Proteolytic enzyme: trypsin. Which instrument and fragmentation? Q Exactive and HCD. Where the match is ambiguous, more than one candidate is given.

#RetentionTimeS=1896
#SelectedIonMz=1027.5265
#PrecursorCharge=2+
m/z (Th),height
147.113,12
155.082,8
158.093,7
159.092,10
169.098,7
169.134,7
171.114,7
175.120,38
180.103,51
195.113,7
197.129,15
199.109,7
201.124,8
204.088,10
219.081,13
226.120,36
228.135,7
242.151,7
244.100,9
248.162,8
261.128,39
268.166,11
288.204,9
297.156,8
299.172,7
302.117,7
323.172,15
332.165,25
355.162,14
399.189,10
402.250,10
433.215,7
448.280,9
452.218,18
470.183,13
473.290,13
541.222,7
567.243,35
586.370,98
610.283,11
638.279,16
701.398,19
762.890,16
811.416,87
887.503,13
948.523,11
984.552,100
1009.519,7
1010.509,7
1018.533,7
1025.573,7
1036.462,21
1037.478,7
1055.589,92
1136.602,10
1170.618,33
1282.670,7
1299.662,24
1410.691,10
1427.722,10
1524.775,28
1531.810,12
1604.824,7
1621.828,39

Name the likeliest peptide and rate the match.
IM(ox)ATPPQEDAPSVDIANIR (prob. 0.99)

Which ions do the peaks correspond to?
m/z 158.093: y1-NH3
m/z 169.098: internal AP
m/z 171.114: internal TP-CO
m/z 175.120: y1
m/z 195.113: internal PP
m/z 197.129: b2-CH4SO
m/z 199.109: internal TP
m/z 219.081: internal M(ox)A
m/z 226.120: internal PQ
m/z 228.135: internal NI
m/z 261.128: b2
m/z 268.166: b3-CH4SO
m/z 288.204: y2
m/z 299.172: internal IAN
m/z 323.172: internal PPQ
m/z 332.165: b3
m/z 355.162: internal PQE
m/z 399.189: internal PSVD
m/z 402.250: y3
m/z 433.215: b4
m/z 452.218: internal PPQE
m/z 473.290: y4
m/z 567.243: internal PPQED
m/z 586.370: y5
m/z 638.279: internal PPQEDA
m/z 701.398: y6
m/z 762.890: y14++
m/z 811.416: y15++
m/z 887.503: y8
m/z 984.552: y9
m/z 1055.589: y10
m/z 1170.618: y11
m/z 1299.662: y12
m/z 1410.691: y13-NH3
m/z 1427.722: y13
m/z 1524.775: y14
m/z 1621.828: y15

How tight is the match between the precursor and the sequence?
The computed m/z is 1027.5148; the error is therefore +11.4 ppm.

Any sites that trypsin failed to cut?
There are none.

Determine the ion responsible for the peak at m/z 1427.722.
The peak at m/z 1427.722 comes from y13, that is, the last 13 residues (QEDAPSVDIANIR), charge 1+.

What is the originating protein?
transketolase (TKT, H0UT42, Cavia porcellus), residues 253 to 271.